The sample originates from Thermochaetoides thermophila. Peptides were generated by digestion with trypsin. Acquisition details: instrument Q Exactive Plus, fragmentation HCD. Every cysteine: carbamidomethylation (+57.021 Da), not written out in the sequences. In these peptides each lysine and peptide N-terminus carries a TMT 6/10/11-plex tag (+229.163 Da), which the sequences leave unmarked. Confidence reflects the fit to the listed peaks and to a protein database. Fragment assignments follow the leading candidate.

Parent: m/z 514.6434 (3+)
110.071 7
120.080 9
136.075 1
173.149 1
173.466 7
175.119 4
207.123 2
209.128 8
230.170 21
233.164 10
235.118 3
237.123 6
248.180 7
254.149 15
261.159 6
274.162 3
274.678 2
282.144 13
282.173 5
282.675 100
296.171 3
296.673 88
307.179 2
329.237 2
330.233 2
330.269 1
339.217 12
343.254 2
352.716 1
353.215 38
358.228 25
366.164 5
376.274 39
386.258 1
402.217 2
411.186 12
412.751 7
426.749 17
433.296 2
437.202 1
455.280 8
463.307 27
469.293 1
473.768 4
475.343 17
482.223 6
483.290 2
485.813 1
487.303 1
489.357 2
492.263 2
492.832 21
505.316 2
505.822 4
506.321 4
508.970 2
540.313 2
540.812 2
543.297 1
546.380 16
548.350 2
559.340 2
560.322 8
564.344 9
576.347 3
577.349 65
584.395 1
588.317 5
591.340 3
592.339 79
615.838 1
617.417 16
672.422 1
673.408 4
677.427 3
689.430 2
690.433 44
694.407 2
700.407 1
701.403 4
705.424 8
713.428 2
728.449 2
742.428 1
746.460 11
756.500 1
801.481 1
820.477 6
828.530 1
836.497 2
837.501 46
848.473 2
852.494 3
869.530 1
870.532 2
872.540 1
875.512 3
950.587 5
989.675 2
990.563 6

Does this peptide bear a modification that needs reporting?
No modifications to list.

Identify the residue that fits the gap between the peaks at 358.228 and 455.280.
The two peaks differ by 97.052; this matches proline (P), residue mass 97.053.

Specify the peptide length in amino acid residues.
Its length is 9 residues.

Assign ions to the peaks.
y1 +K 376.274
y2 +S 463.307
y3 +N 577.349
y4 +L 690.433
y5 +F 837.501
y6 +I 950.587
b1 +Q 358.228
b2 +P 455.280
b3 +H 592.339
b3^2+ 296.673
b4 +I 705.424
b4^2+ 353.215
b5 +F 852.494
b5^2+ 426.749
b6^2+ +L 483.290
b7^2+ +N 540.313
y3-H2O 559.340
y3-NH3 560.322
y4-H2O 672.422
y4-NH3 673.408
y5-NH3 820.477
a1 330.233
a3 564.344
a4 677.427
precursor-NH3^3+ 508.970
PH-CO internal 207.123
IF-CO internal 233.164
PH internal 235.118
IF internal 261.159
imm H 110.071
imm F 120.080
cleaved tag 230.170
b7^2+ 13C 540.812

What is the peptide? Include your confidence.
  QPHIFLNSK (prob. 99%)

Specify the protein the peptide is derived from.
40S ribosomal protein S11-like protein (CTHT_0060290, G0SF00, Chaetomium thermophilum), residues 16 to 24.

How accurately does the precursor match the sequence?
The calculated m/z equals 514.6450; accordingly, the error equals -3.1 ppm.

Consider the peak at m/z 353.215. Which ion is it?
It is b4^2+ at m/z 353.215: the first 4 residues (QPHI), charge 2+.

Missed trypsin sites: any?
None were missed.